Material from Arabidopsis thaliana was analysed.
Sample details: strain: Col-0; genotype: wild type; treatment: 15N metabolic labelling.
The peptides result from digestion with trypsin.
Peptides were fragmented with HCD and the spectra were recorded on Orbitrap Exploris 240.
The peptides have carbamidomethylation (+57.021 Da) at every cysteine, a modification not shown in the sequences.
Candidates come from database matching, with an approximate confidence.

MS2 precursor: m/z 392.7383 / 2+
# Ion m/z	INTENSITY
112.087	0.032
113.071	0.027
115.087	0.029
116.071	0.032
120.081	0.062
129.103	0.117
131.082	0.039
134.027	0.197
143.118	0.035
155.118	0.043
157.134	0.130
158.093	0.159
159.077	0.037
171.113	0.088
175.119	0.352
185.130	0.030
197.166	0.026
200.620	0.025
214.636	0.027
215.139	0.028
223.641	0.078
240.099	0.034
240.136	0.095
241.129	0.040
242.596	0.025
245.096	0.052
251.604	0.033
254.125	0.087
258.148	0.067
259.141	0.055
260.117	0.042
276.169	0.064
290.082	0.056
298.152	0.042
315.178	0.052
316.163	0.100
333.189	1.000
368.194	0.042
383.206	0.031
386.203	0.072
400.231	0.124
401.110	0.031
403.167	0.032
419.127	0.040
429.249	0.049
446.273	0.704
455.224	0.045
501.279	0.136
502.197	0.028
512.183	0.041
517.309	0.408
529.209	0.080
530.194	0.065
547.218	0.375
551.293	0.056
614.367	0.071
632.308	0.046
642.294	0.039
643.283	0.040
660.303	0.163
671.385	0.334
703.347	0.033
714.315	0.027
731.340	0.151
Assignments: 175.119 y1, 400.231 y3, 501.279 y4, 614.367 y5, 671.385 y6, 171.113 b2, 158.093 y1-17, 383.206 y3-17, 143.118 a2, 112.087 Imm-R-17
Possible peptides: {"IGITPQR": 0.98}
PTMs: none
Elemental formula: C34H61N11O10
Theoretical neutral mass: 783.4603 Da
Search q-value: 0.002
Observed mass: 783.462 Da